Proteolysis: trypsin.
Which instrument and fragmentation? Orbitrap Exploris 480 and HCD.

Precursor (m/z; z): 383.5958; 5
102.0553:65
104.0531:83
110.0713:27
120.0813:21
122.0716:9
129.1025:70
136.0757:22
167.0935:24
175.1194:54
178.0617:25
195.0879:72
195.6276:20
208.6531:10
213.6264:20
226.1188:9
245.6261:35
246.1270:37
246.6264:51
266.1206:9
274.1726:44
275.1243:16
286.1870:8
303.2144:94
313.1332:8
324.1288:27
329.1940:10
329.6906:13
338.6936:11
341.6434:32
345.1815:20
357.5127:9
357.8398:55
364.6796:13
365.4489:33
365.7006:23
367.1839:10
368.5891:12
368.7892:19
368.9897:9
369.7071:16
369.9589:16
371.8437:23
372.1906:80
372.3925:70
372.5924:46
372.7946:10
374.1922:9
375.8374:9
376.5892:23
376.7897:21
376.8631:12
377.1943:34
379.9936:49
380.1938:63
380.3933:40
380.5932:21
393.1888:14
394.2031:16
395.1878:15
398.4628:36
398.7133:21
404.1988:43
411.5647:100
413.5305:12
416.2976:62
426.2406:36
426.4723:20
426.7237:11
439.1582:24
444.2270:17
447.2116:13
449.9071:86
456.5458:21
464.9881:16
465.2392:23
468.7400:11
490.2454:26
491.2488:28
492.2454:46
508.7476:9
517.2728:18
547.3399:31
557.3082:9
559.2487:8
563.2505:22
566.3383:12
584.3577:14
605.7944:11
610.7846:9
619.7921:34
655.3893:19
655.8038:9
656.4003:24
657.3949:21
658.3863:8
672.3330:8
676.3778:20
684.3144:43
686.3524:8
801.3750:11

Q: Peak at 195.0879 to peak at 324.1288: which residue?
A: A residue mass of 129.0426, that of glutamate (E), matches the observed gap of 129.0409.

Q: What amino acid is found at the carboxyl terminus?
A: Residue: arginine (R).

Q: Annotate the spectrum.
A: y1 +R = 175.1194, y2 +K = 303.2144, y3 +I = 416.2976, y3^2+ = 208.6531, y4 +M = 547.3399, y4^2+ = 274.1726, y5 +E = 676.3778, y5^2+ = 338.6936, y10^3+ = 411.5647, y11^3+ +D = 449.9071, y15^5+ = 372.1906, b2 +GH = 195.0879, b3 +E = 324.1288, b4 +D = 439.1582, b6^2+ +KD = 341.6434, b10^2+ = 563.2505, b10^3+ = 375.8374, b11^2+ +L = 619.7921, b11^3+ = 413.5305, b12^2+ +E = 684.3144, b12^3+ = 456.5458, y2-NH3 = 286.1870, y5-H2O^2+ = 329.6906, b5-H2O^2+ = 275.1243, b11-H2O^2+ = 610.7846, a2 = 167.0935, precursor-H2O^5+ = 379.9936, precursor-NH3^5+ = 380.1938, imm E = 102.0553, imm M = 104.0531, imm H = 110.0713, y15^5+ isotope = 372.3925, y15^5+ 2nd isotope = 372.5924, y15^5+ 3rd isotope = 372.7946, precursor-NH3^5+ isotope = 380.3933, precursor-NH3^5+ 2nd isotope = 380.5932

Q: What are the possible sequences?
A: GHEDKDARDTLEMIKR (99%)